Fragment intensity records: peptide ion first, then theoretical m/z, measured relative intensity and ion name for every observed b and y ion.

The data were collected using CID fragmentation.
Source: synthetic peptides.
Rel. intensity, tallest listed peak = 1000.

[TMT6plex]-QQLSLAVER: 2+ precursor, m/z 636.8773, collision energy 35
304.162|50 y2
358.229|470 b1
403.230|50 y3
458.267|90 y8^2
474.267|130 y4
486.287|450 b2
587.351|110 y5
599.371|380 b3
674.383|390 y6
686.403|420 b4
787.467|400 y7
799.488|500 b5
870.525|1000 b6
915.526|720 y8
969.593|550 b7
1098.636|760 b8

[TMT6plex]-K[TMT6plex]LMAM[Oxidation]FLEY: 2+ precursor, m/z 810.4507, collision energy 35
451.799|50 b4^2
525.316|170 b5^2
587.428|50 b1
598.850|440 b6^2
655.392|700 b7^2
700.512|40 b2
719.914|1000 b8^2
789.349|10 y6
831.553|60 b3
902.590|60 b4
1049.625|40 b5
1196.694|30 b6
1309.778|20 b7

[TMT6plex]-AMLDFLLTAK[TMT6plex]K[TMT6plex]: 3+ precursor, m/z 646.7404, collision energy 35
188.642|20 y1^2
301.207|121 b1
367.270|81 y2^2
376.276|465 y1
402.789|242 y3^2
432.248|192 b2
453.313|344 y4^2
509.855|434 y5^2
545.332|354 b3
566.397|222 y6^2
639.931|1000 y7^2
660.359|768 b4
697.445|222 y8^2
733.534|222 y2
753.987|141 y9^2
781.973|344 b10^2
804.571|222 y3
807.427|303 b5
819.507|444 y10^2
905.618|333 y4
920.511|283 b6
1018.703|111 y5
1033.595|172 b7
1131.786|20 y6
1134.643|121 b8
1205.680|30 b9
1278.855|10 y7
1393.882|10 y8

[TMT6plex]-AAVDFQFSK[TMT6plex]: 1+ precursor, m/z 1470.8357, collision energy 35
463.308|90 y2
471.313|40 b3
586.340|410 b4
610.376|160 y3
733.408|130 b5
738.435|100 y4
861.467|360 b6
885.503|1000 y5
1000.530|280 y6
1008.535|320 b7
1095.567|230 b8
1099.599|150 y7
1170.636|330 y8

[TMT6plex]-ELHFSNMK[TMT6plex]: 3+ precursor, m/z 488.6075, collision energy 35
254.162|31 y2^2
305.182|906 b3^2
311.183|62 y3^2
354.699|16 y4^2
359.213|234 b1
376.276|969 y1
378.716|641 b4^2
422.232|906 b5^2
428.233|250 y5^2
472.297|484 b2
479.253|1000 b6^2
496.763|31 y6^2
507.316|484 y2
544.773|375 b7^2
553.305|188 y7^2
609.356|953 b3
621.359|562 y3
708.391|922 y4
756.424|141 b4
855.460|94 y5

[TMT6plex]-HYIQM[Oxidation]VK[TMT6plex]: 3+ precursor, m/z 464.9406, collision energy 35
265.650|30 b2^2
311.693|140 y3^2
322.192|100 b3^2
367.229|250 b1
375.723|250 y4^2
376.276|730 y1
386.221|1000 b4^2
432.265|80 y5^2
459.739|20 b5^2
475.344|450 y2
509.273|300 b6^2
513.796|40 y6^2
530.292|140 b2
622.380|310 y3
643.377|550 b3
750.438|40 y4
771.435|100 b4

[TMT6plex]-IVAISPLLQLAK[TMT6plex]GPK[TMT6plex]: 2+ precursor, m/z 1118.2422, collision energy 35
343.254|170 b1
376.276|80 y1
442.323|370 b2
473.328|130 y2
513.360|700 b3
530.350|290 y3
600.397|10 y7^2
626.444|610 b4
656.939|50 y8^2
713.476|630 b5
762.008|320 y10^2
805.524|140 y11^2
810.529|20 b6
853.571|180 b12^2
862.066|80 y12^2
882.082|90 b13^2
887.608|400 y4
897.584|130 y13^2
923.613|230 b7
930.608|40 b14^2
947.119|240 y14^2
958.645|390 y5
1036.697|790 b8
1071.729|290 y6
1164.755|210 b9
1199.788|240 y7
1277.839|160 b10
1312.872|180 y8
1348.877|140 b11
1425.956|60 y9
1523.009|1000 y10
1610.041|760 y11
1706.134|250 b12
1723.125|190 y12
1763.156|110 b13
1794.162|190 y13
1860.209|10 b14
1893.230|180 y14

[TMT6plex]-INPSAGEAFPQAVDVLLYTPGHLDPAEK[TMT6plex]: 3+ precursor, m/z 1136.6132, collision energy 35
343.254|20 b1
376.276|100 y1
457.297|110 b2
505.318|30 y2
519.793|70 y7^2
548.303|30 y8^2
554.350|10 b3
596.830|280 y9^2
641.382|30 b4
647.354|50 y10^2
673.408|820 y4
712.419|70 b5
728.885|40 y11^2
769.441|40 b6
785.427|20 y12^2
788.435|150 y5
841.969|30 y13^2
891.504|50 y14^2
898.483|110 b7
901.519|150 y6
949.017|50 y15^2
969.520|170 b8
998.551|30 y16^2
1034.070|30 y17^2
1038.578|90 y7
1095.600|140 y8
1098.099|90 y18^2
1116.589|1000 b9
1146.625|20 y19^2
1192.652|710 y9
1213.641|50 b10
1220.160|20 y20^2
1254.160|70 b22^2
1255.678|50 y21^2
1293.700|230 y10
1310.702|100 b23^2
1320.200|30 y22^2
1341.700|60 b11
1348.710|50 y23^2
1368.216|470 b24^2
1384.229|20 y24^2
1412.737|50 b12
1427.745|20 y25^2
1452.261|40 b26^2
1456.763|210 y11
1476.271|40 y26^2
1511.806|40 b13
1516.782|120 b27^2
1533.293|50 y27^2
1569.847|40 y12
1626.833|230 b14
1682.932|60 y13
1725.901|40 b15
1782.000|10 y14
1838.985|40 b16
1897.027|20 y15
1952.069|30 b17
1996.095|10 y16

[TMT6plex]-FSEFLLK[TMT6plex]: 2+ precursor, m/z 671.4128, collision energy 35
375.260|60 y4^2
376.276|770 y1
377.239|380 b1
464.271|240 b2
489.360|670 y2
593.313|860 b3
602.444|470 y3
740.382|560 b4
749.512|910 y4
853.466|830 b5
878.555|270 y5
965.587|1000 y6
966.550|760 b6

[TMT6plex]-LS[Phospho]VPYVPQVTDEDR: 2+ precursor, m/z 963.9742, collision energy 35
290.146|20 y2
343.254|60 b1
419.188|70 y3
431.699|10 y7^2
510.253|40 b2
529.759|30 y9^2
534.215|30 y4
609.321|40 b3
611.291|20 y10^2
635.263|30 y5
659.817|20 y11^2
706.374|20 b4
709.352|20 y12^2
734.332|70 y6
792.851|50 y13^2
862.390|80 y7
869.437|1000 b5
968.506|50 b6
1058.511|90 y9
1065.558|20 b7
1193.617|40 b8
1221.575|30 y10
1292.685|10 b9
1318.627|490 y11
1393.733|10 b10
1417.696|90 y12
1508.760|30 b11
1584.694|10 y13
1752.829|50 b13

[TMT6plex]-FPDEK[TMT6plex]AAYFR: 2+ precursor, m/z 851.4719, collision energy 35
322.187|20 y2
377.239|430 b1
474.291|20 b2
485.251|40 y3
492.795|70 y6^2
538.313|10 b5^2
556.288|60 y4
557.316|580 y7^2
573.832|20 b6^2
589.318|810 b3
609.350|70 b7^2
627.325|60 y5
663.356|550 y9^2
690.882|140 b8^2
718.361|150 b4
764.416|140 b9^2
984.583|220 y6
1075.619|50 b5
1113.625|830 y7
1146.656|30 b6
1217.693|50 b7
1228.652|30 y8
1325.705|1000 y9
1380.756|70 b8
1527.825|140 b9